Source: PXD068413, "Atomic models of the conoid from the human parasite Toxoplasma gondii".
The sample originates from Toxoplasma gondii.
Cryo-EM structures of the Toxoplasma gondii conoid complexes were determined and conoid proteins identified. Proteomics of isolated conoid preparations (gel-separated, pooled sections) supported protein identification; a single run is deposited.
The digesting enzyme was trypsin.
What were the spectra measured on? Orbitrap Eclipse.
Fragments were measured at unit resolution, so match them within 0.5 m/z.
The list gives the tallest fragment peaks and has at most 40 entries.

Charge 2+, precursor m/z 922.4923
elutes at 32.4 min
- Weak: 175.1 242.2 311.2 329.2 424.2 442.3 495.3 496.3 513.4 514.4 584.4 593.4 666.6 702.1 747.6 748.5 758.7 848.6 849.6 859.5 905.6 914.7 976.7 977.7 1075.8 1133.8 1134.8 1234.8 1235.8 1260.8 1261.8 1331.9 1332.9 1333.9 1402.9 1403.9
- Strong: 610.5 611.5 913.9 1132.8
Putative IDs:
  EAQLAAQGVQTHPPAAVR - firm
Formula: C79H130N26O25; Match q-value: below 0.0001; From protein: Serine/threonine-protein phosphatase PGAM5, mitochondrial (TGME49_222910, S8GJQ9); Protein's organism: Toxoplasma gondii; Observed mass: 1842.970 Da; Order taken from the database: E1-Q3, P13-V17
Annotated peaks: 610.5 is y6; 611.5 is y6 13C; 1132.8 is y11; 913.9 is p-H2O++; 1332.9 is y13 13C; 1331.9 is y13; 1133.8 is y11 13C; 513.4 is b5 or y5; 1402.9 is y14; 329.2 is b3; 1260.8 is y12; 976.7 is y9; 1403.9 is y14 13C; 747.6 is y7; 311.2 is b3-H2O; 1261.8 is y12 13C; 1234.8 is b12; 977.7 is y9 13C; 758.7 is y15++; 848.6 is y8; 702.1 is y14++; 442.3 is b4; 495.3 is b5-H2O; 1235.8 is b12 13C; 584.4 is b6; 666.6 is y13++ or b13++; 175.1 is y1; 748.5 is y7 13C; 424.2 is b4-H2O; 849.6 is y8 13C; 1075.8 is y10; 593.4 is y6-NH3